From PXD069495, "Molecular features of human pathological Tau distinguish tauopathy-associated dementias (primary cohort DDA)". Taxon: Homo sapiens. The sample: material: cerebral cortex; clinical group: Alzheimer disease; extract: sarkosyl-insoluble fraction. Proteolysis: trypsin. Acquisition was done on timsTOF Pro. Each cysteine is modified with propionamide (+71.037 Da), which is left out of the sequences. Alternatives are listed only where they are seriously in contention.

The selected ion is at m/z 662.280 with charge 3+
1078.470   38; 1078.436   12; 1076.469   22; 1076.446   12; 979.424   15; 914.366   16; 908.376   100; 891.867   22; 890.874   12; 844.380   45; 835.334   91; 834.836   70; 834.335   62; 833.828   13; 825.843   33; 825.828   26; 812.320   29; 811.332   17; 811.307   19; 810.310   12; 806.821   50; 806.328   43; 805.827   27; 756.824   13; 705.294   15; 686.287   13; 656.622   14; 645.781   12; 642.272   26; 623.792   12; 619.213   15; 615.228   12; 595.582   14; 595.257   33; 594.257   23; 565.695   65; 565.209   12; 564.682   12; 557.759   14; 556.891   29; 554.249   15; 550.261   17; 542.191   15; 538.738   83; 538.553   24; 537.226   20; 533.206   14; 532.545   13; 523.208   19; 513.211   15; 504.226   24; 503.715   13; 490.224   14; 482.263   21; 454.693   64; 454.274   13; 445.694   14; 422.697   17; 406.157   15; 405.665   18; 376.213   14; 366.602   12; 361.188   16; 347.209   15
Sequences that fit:
1. GFIGPGIDVPAPDM(ox)STGER, carrying an iron(III) ion in place of three protons (+52.911 Da) at an undetermined site (90%)
Protein: Glutamate dehydrogenase 1, mitochondrial (GLUD1, P00367) | Protein positions: 213-231 | Protein's organism: Homo sapiens
Fragment matches:
- 361.188: y3
- 422.697: y8-CH4SO(2+)
- 445.694: y8-H2O(2+)
- 454.693: y8(2+)
- 538.738: y10(2+)
- 594.257: y17(3+)
- 805.827: y15(2+)
- 806.328: y15(2+)+i
- 810.310: b8
- 811.332: y7
- 825.828: y16-NH3(2+)
- 834.335: y16(2+)
- 834.836: y16(2+)+i
- 835.334: y16(2+)+2i
- 844.380: y8-CH4SO
- 890.874: y17(2+)
- 908.376: y8
- 979.424: y9
- 1076.469: y10